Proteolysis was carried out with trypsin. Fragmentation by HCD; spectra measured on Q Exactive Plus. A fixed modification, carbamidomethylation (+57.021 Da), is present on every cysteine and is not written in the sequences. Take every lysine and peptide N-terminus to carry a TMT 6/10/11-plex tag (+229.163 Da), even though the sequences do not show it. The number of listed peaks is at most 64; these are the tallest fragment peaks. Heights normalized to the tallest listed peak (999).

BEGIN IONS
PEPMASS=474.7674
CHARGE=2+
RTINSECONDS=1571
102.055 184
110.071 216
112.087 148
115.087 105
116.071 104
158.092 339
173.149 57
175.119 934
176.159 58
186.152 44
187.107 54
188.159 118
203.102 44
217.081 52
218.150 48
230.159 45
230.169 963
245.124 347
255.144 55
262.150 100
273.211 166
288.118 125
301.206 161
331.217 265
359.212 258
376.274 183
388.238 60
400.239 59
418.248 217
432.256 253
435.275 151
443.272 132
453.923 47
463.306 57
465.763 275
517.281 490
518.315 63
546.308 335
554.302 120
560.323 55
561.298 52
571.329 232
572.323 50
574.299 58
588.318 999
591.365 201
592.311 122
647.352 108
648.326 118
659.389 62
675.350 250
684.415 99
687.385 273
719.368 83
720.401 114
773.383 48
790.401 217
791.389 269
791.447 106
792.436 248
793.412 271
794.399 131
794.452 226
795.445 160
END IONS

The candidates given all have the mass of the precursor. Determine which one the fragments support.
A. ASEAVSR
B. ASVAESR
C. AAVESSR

Result: A, ASEAVSR. Looking at matched b and y ions, we get 10 for A, 7 for B and 5 for C.

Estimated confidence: very strong, 99%
Annotation: 588.32 b_4; 230.17 tag ion; 175.12 y_1; 517.28 b_3; 245.12 y_2-NH3; 158.09 y_1-NH3; 465.76 parent-H2O^2; 687.39 b_5; 432.26 y_4; 102.06 E immonium; 273.21 a_1; 301.21 b_1; 112.09 R-NH3 immonium; 288.12 internal SEA; 648.33 y_6; 262.15 y_2; 659.39 a_5; 388.24 b_2; 560.32 a_4; 561.30 y_5